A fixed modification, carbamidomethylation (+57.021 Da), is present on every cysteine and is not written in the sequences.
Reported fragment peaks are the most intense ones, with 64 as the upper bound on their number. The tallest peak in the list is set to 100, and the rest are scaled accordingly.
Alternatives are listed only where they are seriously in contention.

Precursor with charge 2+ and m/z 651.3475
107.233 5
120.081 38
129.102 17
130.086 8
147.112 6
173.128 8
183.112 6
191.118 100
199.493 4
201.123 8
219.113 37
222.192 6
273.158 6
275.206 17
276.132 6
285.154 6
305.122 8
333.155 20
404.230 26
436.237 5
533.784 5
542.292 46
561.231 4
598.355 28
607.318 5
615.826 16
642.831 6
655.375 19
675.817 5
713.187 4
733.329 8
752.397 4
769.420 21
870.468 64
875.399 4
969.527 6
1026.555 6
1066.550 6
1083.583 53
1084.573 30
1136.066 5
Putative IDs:
1) AFGGVTNGPPEKK, probability 99%
PTMs: none; Formula: C58H92N16O18; Monoisotopic mass: 1300.6776 Da; Error: +2.2 ppm; Bonds covered: 10 of 12; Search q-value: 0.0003; Protein: Very long-chain specific acyl-CoA dehydrogenase, mitochondrial (PSYICH_LOCUS4411, A0A9P0CMP5); Species: Psylliodes chrysocephalus; Observed mass: 1300.680 Da; Residues the ladder does not order: P9-E11
Fragment assignments: y1 +K at 147.112, y2 +K at 275.206, y5 +PPE at 598.355, y6 +G at 655.375, y7 +N at 769.420, y8 +T at 870.468, y9 +V at 969.527, y10 +G at 1026.555, y11 +G at 1083.583, y11^2 at 542.292, y12^2 +F at 615.826, b2 +AF at 219.113, b3 +G at 276.132, b4 +G at 333.155, y1-H2O at 129.102, y1-NH3 at 130.086, y7-NH3 at 752.397, y11-NH3 at 1066.550, y11-NH3^2 at 533.784, y12-NH3^2 at 607.318, a2 at 191.118, precursor-NH3^2 at 642.831, internal-VT-CO at 173.128, internal-VT-H2O at 183.112, internal-VT at 201.123, immonium F at 120.081

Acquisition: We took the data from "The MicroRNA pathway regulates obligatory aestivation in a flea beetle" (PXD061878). Sample from Psylliodes chrysocephalus. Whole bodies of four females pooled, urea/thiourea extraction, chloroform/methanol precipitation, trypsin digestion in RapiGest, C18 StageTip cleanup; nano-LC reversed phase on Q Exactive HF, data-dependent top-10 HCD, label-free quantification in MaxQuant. Conditions of this sample: material: whole body, adult females (pool of 4). The enzyme used for digestion was trypsin. The fragmentation method was HCD.